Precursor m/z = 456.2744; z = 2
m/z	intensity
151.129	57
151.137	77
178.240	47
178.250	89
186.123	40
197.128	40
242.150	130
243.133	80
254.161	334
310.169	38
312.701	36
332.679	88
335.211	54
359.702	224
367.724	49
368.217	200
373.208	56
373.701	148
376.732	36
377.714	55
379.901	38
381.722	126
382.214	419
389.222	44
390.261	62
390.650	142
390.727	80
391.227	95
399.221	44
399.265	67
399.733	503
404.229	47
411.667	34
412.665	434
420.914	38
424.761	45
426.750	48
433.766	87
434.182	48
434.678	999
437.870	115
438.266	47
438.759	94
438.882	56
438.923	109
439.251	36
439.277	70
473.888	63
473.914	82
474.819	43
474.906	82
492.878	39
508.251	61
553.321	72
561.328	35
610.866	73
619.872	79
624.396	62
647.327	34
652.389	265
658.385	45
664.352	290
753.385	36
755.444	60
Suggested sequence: RPGKNVQL
How sure: 0.99
Lower-ranked matches: none close
Molecular formula: C39H70N14O11 | Monoisotopic mass: 910.5348 Da | Share of listed intensity explained: 24% | Bond coverage: 6 of 7 | Protein match: Serine/threonine-protein phosphatase PP1-alpha catalytic subunit (PPP1CA, P62136) | Position in protein: 23-30 | Protein's organism: Homo sapiens | Observed mass: 910.534 Da | Order not fixed by the main ion series: G3-K4
Assigned peaks: {"242.150": "y2-H2O", "243.133": "y2-NH3", "254.161": "b2", "381.722": "b7-H2O^2", "382.214": "b7-NH3^2", "390.727": "b7^2", "439.277": "b4", "553.321": "b5", "624.396": "a6", "652.389": "b6", "658.385": "y6", "755.444": "y7"}

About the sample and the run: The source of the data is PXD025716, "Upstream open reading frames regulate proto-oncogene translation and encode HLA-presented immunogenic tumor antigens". The material is from Homo sapiens. Sample conditions: material: CD34-enriched hematopoietic progenitor cells from mobilized blood; clinical group: benign (no hematological malignancy); extract: HLA class I peptides (W6/32 immunoaffinity); method: nano-LC-MS/MS, Orbitrap Fusion Lumos, CID, positive. The peptides were analyzed without enzymatic digestion. Fragmentation = CID.